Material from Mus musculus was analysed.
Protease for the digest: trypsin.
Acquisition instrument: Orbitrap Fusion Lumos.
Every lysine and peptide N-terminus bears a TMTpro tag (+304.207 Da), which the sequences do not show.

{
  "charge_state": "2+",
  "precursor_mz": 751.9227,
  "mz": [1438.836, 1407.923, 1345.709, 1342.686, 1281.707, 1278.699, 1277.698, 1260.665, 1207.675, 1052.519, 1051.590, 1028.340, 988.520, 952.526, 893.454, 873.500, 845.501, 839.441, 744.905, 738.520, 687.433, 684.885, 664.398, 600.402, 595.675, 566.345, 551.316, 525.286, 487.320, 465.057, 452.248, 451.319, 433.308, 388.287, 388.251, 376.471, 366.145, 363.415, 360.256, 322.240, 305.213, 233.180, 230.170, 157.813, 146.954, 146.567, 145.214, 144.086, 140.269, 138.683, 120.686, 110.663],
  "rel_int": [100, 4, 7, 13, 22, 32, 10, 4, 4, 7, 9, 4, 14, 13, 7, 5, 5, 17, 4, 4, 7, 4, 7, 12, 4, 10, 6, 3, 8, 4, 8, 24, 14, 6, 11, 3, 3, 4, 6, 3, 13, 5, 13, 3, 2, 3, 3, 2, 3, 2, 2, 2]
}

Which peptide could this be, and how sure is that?
M(ox)VLSGEDK (confidence 0.99)

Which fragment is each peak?
y1 +K at 451.319 | y2 +D at 566.345 | y5 +SGE at 839.441 | y6 +L at 952.526 | y7 +V at 1051.590 | b1 +M(ox) at 452.248 | b2 +V at 551.316 | b3 +L at 664.398 | b7 at 1052.519 | y1-18 at 433.308 | b2-64 at 487.320 | b3-64 at 600.402 | b4-64 at 687.433 | b6-64 at 873.500 | b7-64 at 988.520 | tag ion at 305.213

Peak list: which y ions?
y1, y2, y5, y6 and y7.